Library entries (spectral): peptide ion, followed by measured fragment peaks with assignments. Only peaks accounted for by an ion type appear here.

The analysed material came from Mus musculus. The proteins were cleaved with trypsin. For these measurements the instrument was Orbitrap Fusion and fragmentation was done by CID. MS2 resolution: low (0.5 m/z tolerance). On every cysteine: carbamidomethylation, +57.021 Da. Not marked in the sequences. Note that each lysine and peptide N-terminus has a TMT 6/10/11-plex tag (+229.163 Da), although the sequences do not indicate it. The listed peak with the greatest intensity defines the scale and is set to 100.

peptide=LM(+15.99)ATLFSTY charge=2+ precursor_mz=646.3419
283.32	20	y2
370.24	36	y3
490.40	8	b2
517.33	27	y4
561.45	7	b3
637.45	93	p-H2O 2+
662.46	15	b4
775.57	50	b5
922.59	100	b6
991.66	11	b7-H2O
1009.63	77	b7
P(correct): 99%